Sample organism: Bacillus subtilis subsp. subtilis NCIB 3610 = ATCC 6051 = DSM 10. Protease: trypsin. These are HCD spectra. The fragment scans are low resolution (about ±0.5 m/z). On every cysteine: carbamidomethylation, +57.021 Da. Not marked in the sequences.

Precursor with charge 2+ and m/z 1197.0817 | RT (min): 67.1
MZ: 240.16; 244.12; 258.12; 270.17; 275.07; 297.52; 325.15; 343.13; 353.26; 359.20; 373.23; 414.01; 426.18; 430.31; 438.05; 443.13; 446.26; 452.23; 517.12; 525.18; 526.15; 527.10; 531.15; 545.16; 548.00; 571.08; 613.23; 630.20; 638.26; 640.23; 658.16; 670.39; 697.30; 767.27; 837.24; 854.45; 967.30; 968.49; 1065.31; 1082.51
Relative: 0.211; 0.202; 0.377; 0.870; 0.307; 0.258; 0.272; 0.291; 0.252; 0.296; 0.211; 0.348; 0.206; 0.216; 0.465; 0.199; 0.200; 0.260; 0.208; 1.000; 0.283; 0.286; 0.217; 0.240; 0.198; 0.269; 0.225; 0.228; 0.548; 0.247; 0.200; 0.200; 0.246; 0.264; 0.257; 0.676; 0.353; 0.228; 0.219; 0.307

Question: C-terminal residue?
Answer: Lysine [K].

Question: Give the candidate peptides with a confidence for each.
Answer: LGVMGSLGGFGGMFDLSELSYQK (99%)

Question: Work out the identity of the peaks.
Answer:
525.18 y4
270.17 b3
854.45 y7
638.26 y5
438.05 y3
967.30 y8
1082.51 y9
275.07 y2
527.10 b6-H2O
526.15 y4 13C
767.27 y6
837.24 y7-NH3
640.23 b7-H2O
697.30 b8-H2O
545.16 b6
630.20 a7
373.23 a4
517.12 a6
658.16 b7

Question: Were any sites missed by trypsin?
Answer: Zero missed sites.